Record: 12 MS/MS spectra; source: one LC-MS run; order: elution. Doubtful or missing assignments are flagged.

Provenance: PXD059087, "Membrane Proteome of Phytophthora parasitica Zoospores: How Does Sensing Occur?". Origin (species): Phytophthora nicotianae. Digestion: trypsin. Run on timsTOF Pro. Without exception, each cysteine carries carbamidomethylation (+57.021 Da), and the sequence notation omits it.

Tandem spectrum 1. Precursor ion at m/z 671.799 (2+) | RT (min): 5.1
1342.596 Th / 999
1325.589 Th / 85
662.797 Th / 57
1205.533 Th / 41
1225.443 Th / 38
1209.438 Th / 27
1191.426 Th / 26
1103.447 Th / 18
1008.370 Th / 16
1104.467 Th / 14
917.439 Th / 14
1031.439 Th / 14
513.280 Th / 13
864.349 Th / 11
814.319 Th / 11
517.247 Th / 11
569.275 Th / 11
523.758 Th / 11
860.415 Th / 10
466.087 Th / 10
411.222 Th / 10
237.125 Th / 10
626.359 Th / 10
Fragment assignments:
411.222 y(3) +TYK
860.415 y(7)
1104.467 y(9) +ED
1205.533 y(10) +T
662.797 precursor-H2O^2
1342.596 precursor
What it could be: {"HTEDNFSTTYK": "90%"}

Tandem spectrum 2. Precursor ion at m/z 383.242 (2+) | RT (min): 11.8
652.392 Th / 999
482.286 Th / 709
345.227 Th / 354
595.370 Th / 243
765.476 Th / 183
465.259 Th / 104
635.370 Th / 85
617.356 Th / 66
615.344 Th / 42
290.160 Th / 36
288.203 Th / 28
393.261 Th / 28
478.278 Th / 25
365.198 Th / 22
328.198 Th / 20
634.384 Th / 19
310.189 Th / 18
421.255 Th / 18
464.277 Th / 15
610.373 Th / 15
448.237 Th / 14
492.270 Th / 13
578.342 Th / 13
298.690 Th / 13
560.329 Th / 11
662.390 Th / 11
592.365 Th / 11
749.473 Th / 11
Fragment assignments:
288.203 y(2) +LR
345.227 y(3) +G
482.286 y(4) +H
595.370 y(5) +L
652.392 y(6) +G
421.255 b(4)
478.278 b(5) +G
328.198 y(3)-NH3
464.277 y(4)-H2O
465.259 y(4)-NH3
578.342 y(5)-NH3
635.370 y(6)-NH3
393.261 a(4)
765.476 precursor
What it could be: {"LGLHGLR": "90%"}

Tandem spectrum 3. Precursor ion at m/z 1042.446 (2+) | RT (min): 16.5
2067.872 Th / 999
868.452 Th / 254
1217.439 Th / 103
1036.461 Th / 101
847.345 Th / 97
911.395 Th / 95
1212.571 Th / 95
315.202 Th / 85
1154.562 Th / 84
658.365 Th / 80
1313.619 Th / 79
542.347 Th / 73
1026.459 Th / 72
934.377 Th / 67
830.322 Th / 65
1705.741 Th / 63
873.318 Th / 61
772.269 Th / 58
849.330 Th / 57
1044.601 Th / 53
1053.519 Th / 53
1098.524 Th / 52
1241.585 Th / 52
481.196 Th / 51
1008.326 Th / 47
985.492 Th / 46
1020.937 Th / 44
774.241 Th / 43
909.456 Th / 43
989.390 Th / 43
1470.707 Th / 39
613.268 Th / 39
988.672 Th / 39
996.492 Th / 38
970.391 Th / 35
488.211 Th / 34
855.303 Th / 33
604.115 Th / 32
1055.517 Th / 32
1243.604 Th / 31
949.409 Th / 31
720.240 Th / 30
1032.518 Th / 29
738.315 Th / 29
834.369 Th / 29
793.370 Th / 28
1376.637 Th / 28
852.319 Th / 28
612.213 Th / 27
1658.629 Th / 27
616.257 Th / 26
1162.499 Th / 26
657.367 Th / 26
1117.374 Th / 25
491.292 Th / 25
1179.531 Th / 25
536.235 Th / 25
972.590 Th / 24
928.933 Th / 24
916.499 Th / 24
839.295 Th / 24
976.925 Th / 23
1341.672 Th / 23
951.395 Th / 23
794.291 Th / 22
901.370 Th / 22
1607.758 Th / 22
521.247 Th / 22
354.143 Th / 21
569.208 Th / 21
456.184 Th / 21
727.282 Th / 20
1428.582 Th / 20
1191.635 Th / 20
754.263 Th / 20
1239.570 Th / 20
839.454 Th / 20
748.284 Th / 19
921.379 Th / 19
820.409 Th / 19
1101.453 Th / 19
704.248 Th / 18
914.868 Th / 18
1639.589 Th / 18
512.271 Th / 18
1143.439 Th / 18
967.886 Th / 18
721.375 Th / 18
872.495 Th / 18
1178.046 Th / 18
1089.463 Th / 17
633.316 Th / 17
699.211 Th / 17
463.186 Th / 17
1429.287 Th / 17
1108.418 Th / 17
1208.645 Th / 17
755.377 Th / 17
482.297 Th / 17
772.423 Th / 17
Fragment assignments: none made
What it could be: no reliable match

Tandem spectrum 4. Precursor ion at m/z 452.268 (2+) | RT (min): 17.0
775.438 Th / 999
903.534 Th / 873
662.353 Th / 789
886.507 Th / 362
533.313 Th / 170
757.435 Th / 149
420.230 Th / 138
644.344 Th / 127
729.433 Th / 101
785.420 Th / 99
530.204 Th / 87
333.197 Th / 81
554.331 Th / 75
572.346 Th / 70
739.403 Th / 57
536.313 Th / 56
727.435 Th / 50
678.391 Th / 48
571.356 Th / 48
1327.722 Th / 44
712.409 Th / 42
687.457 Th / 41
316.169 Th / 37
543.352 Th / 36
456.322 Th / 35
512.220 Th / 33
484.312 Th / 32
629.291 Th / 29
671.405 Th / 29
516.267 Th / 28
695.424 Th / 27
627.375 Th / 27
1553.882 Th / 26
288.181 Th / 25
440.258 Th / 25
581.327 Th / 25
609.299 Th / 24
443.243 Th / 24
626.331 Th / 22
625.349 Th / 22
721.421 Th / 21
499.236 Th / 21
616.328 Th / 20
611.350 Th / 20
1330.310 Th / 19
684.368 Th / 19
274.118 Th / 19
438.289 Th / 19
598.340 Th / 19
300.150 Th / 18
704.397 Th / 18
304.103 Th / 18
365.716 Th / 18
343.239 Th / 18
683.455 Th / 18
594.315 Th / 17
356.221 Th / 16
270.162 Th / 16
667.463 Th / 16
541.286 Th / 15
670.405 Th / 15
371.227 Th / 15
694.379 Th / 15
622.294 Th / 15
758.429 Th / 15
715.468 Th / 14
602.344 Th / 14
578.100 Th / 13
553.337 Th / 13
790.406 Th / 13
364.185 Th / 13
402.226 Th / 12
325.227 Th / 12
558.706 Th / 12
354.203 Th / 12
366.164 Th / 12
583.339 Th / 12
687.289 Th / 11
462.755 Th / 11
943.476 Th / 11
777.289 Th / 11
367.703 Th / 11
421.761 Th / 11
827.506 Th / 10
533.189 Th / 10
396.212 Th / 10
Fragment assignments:
333.197 y(2) +WK
420.230 y(3) +S
533.313 y(4) +L
662.353 y(5) +E
775.438 y(6) +I
371.227 b(3) +KIE
484.312 b(4) +L
571.356 b(5) +S
757.435 b(6) +W
316.169 y(2)-NH3
644.344 y(5)-H2O
758.429 y(6)-NH3
354.203 b(3)-NH3
553.337 b(5)-H2O
554.331 b(5)-NH3
739.403 b(6)-H2O
343.239 a(3)
456.322 a(4)
543.352 a(5)
729.433 a(6)
903.534 precursor
356.221 internal-IEL
What it could be: {"KIELSWK": "95%"}

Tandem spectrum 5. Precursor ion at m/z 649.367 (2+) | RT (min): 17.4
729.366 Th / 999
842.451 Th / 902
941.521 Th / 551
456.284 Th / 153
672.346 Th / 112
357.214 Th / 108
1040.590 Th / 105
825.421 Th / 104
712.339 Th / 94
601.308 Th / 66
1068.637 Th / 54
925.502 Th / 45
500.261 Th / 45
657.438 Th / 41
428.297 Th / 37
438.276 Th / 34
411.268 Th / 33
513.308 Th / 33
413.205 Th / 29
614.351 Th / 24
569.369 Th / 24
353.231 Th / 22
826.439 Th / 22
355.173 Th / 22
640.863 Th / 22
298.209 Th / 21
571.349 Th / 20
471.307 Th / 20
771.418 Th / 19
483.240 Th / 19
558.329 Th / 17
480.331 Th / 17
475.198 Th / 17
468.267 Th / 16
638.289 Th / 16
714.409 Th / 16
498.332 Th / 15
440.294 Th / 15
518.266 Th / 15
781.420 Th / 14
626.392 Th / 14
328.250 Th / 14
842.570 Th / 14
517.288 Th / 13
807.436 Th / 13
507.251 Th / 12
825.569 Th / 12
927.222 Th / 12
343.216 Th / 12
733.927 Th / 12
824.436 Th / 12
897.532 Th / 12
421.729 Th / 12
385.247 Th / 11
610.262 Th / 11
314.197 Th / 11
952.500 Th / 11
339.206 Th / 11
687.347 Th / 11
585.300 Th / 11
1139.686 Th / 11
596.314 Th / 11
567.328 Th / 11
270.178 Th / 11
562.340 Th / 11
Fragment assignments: none made
What it could be: unidentified

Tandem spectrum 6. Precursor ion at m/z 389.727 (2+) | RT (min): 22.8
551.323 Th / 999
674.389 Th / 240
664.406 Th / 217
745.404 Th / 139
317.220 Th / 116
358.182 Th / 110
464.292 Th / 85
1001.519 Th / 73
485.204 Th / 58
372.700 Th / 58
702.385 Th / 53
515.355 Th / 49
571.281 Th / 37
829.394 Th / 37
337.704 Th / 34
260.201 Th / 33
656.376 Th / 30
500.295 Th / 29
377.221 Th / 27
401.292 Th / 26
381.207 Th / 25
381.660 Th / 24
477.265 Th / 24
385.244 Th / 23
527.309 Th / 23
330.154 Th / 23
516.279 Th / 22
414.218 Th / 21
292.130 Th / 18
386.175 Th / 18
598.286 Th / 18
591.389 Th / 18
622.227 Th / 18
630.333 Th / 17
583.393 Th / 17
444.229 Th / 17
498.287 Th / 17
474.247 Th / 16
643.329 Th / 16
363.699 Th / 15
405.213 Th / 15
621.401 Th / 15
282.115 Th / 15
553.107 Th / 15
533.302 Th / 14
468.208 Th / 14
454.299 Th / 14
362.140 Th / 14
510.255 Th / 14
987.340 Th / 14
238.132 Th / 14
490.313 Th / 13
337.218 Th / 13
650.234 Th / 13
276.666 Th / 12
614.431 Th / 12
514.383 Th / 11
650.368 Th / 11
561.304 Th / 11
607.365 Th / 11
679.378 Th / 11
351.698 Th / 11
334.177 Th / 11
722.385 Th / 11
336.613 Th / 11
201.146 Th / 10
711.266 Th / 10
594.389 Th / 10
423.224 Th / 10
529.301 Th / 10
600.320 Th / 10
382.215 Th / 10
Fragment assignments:
260.201 y(2) +LK
317.220 y(3) +G
464.292 y(4) +F
551.323 y(5) +S
664.406 y(6) +L
533.302 y(5)-H2O
444.229 b(4)-H2O
292.130 internal-SFG
405.213 internal-LSFG
What it could be: {"NLSFGLK": "90%"}

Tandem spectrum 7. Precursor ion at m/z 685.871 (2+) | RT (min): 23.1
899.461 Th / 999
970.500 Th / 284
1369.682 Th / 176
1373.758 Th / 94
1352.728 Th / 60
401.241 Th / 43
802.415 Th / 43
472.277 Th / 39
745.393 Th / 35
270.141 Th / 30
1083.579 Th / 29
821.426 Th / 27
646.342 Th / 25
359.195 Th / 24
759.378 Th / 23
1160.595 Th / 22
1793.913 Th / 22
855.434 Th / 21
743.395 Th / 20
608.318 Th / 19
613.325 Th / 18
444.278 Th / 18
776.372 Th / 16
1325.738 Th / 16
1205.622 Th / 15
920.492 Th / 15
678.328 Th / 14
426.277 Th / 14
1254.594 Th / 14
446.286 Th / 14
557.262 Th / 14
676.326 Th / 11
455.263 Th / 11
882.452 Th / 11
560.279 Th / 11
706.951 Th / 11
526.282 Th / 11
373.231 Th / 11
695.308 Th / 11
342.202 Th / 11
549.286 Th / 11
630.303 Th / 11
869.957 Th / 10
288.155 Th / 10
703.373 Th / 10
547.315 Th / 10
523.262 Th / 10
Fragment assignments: none made
What it could be: none found

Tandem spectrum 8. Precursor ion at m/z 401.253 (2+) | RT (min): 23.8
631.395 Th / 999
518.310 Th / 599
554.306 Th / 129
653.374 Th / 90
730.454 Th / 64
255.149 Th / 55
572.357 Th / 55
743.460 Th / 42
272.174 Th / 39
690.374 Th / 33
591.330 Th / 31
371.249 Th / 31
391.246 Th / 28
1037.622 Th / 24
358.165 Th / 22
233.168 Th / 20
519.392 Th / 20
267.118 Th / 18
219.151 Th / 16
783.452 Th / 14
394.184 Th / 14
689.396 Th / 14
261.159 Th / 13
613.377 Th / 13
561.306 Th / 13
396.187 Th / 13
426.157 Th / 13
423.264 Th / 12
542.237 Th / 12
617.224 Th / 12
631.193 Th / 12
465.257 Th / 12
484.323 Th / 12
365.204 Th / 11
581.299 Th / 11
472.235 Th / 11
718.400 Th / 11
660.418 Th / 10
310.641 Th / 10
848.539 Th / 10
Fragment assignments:
272.174 y(2) +PR
518.310 y(4) +FV
631.395 y(5) +L
730.454 y(6) +V
255.149 y(2)-NH3
261.159 internal-LF
What it could be: {"AVLFVPR": "75%"}

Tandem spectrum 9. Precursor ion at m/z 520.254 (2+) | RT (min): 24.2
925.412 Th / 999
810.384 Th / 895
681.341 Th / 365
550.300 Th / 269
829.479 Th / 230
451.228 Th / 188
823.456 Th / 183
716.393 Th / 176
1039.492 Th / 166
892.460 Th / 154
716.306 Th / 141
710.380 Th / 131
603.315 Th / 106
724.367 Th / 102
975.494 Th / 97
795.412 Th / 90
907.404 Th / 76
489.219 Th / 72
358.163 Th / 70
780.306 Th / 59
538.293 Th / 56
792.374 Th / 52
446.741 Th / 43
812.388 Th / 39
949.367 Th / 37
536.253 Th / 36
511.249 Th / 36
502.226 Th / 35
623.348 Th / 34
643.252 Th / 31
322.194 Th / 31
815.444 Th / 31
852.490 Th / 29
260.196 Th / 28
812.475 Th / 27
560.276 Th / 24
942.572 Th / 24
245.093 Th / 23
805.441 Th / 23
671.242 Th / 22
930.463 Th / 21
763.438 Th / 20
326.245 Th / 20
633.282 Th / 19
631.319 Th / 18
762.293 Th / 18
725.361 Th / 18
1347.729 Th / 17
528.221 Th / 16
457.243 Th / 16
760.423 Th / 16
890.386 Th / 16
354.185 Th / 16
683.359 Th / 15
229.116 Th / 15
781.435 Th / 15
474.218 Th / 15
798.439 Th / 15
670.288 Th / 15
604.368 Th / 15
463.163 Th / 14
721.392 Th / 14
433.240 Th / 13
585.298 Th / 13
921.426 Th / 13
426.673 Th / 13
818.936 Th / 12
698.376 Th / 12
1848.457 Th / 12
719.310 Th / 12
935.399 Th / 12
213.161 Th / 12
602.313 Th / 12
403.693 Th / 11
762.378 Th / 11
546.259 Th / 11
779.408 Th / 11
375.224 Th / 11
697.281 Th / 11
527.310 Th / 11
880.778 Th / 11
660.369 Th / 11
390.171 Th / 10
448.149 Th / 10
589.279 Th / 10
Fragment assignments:
260.196 y(2) +IK
375.224 y(3) +D
538.293 y(4) +Y
724.367 y(5) +W
795.412 y(6) +A
892.460 y(7) +P
245.093 b(2) +M(+15.99)P
780.306 b(6)
716.306 b(6)-CH4SO
762.293 b(6)-H2O
511.249 precursor-H2O^2
1039.492 precursor
What it could be: {"M(+15.99)PAWYDIK": "90%"}
Probably mixed in: IDEMVEFR, 2+, precursor 519.75. Ions: b(3) 358.163, y(3) 451.228, y(4) 550.300, y(5) 681.341, y(6) 810.384, y(7) 925.412

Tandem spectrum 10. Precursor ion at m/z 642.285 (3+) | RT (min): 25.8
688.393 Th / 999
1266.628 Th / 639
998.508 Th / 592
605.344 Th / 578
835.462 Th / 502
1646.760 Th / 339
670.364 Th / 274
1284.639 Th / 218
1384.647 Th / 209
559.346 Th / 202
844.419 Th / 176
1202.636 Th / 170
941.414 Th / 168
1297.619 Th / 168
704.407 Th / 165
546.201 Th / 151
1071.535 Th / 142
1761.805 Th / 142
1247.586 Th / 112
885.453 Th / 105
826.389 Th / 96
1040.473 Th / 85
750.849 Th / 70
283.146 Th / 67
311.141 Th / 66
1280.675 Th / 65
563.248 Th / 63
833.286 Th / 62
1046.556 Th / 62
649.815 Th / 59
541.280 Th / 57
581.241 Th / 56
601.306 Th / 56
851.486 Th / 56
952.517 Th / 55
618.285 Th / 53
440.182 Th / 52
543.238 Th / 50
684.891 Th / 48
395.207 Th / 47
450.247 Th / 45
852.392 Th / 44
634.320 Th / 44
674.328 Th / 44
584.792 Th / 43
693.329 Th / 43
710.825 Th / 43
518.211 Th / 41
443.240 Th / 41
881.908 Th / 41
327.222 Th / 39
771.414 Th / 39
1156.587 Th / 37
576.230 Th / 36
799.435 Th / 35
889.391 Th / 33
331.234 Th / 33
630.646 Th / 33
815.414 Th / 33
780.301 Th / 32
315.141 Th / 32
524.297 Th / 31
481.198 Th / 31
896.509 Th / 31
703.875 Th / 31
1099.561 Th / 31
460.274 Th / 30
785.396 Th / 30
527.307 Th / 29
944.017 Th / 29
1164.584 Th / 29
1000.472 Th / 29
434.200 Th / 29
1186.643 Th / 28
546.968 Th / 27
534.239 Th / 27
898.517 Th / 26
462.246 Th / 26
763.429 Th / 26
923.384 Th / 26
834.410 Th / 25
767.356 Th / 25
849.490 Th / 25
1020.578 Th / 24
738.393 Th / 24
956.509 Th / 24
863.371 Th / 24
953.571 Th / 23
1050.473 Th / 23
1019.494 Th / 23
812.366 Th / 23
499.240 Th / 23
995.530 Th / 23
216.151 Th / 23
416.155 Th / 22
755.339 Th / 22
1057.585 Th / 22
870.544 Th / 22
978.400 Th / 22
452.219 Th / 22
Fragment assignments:
670.364 y(6)
885.453 y(8) +TN
1071.535 y(9) +W
1297.619 y(11) +PE
1384.647 y(12) +S
1646.760 y(14) +FD
1761.805 y(15) +D
767.356 y(7)-NH3
What it could be: {"YDFDSPEWTNVSHEAK": "55%"}

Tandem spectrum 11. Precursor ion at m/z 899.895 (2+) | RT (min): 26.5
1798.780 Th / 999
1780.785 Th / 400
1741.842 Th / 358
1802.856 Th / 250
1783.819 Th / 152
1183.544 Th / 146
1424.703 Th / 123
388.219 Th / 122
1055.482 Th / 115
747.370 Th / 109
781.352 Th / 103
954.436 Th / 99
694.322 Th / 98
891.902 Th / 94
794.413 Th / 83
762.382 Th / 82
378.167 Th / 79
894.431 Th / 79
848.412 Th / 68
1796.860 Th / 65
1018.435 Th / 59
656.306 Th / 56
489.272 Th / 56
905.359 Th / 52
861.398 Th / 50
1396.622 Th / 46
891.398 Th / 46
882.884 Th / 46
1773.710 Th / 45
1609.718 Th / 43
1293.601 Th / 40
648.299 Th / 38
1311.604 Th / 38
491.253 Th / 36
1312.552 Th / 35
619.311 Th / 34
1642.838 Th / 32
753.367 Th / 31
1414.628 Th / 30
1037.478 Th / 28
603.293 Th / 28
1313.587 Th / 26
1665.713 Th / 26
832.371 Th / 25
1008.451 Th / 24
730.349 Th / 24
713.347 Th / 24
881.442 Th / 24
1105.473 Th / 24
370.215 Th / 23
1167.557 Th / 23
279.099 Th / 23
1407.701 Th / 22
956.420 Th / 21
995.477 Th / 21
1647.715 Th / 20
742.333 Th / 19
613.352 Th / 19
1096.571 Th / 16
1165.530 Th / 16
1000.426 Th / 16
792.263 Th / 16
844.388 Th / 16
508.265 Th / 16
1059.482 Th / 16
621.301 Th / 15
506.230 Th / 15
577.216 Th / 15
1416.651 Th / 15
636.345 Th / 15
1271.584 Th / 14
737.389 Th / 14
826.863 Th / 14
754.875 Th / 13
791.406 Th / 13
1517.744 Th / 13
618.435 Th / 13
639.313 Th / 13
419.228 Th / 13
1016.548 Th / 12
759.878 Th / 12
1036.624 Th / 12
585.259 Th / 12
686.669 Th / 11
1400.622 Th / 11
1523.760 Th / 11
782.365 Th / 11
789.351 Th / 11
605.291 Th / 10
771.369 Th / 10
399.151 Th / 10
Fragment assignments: none made
What it could be: no reliable match

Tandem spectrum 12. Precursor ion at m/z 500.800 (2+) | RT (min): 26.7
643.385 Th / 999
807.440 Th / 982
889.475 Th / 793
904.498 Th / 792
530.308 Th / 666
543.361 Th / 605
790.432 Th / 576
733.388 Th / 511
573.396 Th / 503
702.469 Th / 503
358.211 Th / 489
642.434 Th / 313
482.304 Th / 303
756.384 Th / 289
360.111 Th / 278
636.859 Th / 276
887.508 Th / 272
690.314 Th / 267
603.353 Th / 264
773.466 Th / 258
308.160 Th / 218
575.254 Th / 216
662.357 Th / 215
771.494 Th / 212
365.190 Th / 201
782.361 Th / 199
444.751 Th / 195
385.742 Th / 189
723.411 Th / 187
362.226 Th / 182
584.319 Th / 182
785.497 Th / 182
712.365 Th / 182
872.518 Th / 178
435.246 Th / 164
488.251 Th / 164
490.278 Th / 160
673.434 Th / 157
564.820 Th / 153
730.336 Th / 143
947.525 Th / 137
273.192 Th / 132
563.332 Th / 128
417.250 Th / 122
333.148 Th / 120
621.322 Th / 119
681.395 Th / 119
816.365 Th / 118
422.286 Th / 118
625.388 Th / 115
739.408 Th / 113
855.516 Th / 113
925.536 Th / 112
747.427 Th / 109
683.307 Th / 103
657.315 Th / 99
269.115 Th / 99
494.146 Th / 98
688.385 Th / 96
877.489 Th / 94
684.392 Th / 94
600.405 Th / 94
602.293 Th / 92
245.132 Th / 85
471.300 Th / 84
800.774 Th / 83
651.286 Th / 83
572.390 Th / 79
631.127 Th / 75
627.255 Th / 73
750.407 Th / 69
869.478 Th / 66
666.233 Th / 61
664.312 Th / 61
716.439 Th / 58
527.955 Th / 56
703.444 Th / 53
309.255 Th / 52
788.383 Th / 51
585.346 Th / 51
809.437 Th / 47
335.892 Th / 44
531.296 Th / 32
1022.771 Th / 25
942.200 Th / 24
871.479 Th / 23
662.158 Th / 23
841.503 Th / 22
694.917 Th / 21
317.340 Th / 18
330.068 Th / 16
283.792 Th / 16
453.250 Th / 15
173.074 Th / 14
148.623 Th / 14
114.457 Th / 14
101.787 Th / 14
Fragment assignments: none made
What it could be: unidentified